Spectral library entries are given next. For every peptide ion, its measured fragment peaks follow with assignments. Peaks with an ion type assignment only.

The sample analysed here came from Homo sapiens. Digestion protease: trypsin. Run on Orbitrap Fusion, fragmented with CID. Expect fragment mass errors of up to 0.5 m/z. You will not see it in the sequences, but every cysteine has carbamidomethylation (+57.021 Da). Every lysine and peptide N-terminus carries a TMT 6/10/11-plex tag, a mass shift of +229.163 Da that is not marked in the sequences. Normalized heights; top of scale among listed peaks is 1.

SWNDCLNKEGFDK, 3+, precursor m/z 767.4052
"317.33","0.16" [b1] "376.40","0.53" [y1]
"648.87","0.16" [y7(2+)] "695.35","0.28" [y4]
"715.34","0.13" [b4-NH3] "732.34","1.00" [b4]
"739.06","0.26" [b8(2+)] "784.91","0.83" [y9(2+)]
"803.48","0.45" [b9(2+)] "824.35","0.20" [y5]
"832.13","0.17" [b10(2+)] "892.19","0.12" [b5]
"899.45","0.16" [y11(2+)] "963.01","0.96" [b12(2+)]
"992.51","0.26" [y12(2+)]
Match probability: 99%

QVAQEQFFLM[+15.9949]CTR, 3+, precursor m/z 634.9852
"276.35","0.03" [y2] "436.36","0.16" [y3]
"437.40","0.03" [y3+i] "457.70","0.29" [b6(2+)]
"496.16","0.15" [y7(2+)] "528.55","0.15" [b3]
"531.13","1.00" [b7(2+)] "583.36","0.30" [y4]
"584.38","0.07" [y4+i] "604.74","0.34" [b8(2+)]
"656.41","0.20" [b4] "661.30","0.24" [b9(2+)]
"696.28","0.27" [y5] "697.34","0.09" [y5+i]
"734.73","0.26" [b10(2+)] "785.36","0.06" [b5]
"814.46","0.06" [b11(2+)] "843.29","0.27" [y6]
"913.32","0.15" [b6] "914.50","0.08" [b6+i]
"990.22","0.14" [y7] "991.27","0.09" [y7+i]
Match probability: 99%

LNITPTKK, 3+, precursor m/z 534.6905
"315.29","0.11" [a1] "343.26","0.20" [b1]
"376.33","0.27" [y1] "457.31","0.17" [b2]
"466.61","0.80" [y4(2+)] "517.17","0.68" [y5(2+)]
"542.36","0.07" [a3] "570.36","0.17" [b3]
"614.22","0.30" [b7(2+)] "630.74","1.00" [y7(2+)]
"715.63","0.31" [y2-H2O]
Match probability: 99%

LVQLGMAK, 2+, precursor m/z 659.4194
"315.41","0.15" [a1] "343.39","0.34" [b1]
"376.36","0.35" [y1] "442.37","0.33" [b2]
"447.42","0.18" [y2] "570.44","0.50" [b3]
"635.54","0.95" [y4] "650.81","1.00" [p-H2O(2+)]
"683.58","0.70" [b4] "748.37","0.37" [y5]
"859.56","0.18" [y6-NH3] "876.60","0.38" [y6]
"942.53","0.29" [b7] "975.41","0.40" [y7]
Match probability: 99%

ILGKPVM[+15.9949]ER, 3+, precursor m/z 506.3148
"435.95","0.98" [b4(2+)] "534.03","0.60" [b6(2+)]
"672.10","1.00" [b8(2+)]
Match probability: 95%